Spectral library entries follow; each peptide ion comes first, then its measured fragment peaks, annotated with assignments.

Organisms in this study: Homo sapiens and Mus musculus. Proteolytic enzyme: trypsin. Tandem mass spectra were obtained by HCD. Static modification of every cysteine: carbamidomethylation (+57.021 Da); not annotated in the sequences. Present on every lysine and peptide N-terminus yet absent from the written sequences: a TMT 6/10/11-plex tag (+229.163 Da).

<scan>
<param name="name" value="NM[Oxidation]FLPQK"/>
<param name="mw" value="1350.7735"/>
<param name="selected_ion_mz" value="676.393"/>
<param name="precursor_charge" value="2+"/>
<mz_array>110.071 112.111 120.080 133.417 136.075 143.184 173.149 173.882 175.118 175.155 176.158 178.297 188.159 193.108 219.798 230.169 248.180 315.258 316.218 329.235 330.146 331.218 343.253 344.211 376.275 386.295 387.298 399.252 427.249 472.295 484.252 491.243 498.267 501.278 504.337 520.306 558.344 574.318 585.378 601.385 608.880 609.375 615.319 616.300 628.421 635.371 635.879 638.315 644.394 654.397 655.398 659.405 668.882 687.400 714.466 751.399 769.431 797.407 944.587 1130.646 1132.651 1194.694 1195.735 1196.719</mz_array>
<intensity_array>124 45 27 23 28 24 45 26 121 34 58 49 51 29 30 670 133 93 105 37 35 31 157 183 290 160 188 62 96 205 66 40 57 452 37 222 36 182 173 508 38 44 61 59 130 49 70 58 999 63 184 107 118 207 91 70 103 52 44 159 94 37 103 60</intensity_array>
<label>"" "" "imm F" "" "" "" "" "" "" "" "" "" "" "" "" "intact tag" "" "" "a1" "" "" "" "" "b1" "y1" "" "" "" "b2-CH4SO" "" "" "b2" "" "" "y2" "" "" "b3-CH4SO" "" "y3" "" "" "" "" "" "" "" "b3" "parent-CH4SO++" "" "" "" "" "b4-CH4SO" "y4" "b4" "" "" "" "" "" "" "" ""</label>
</scan>
Assignment confidence: 0.99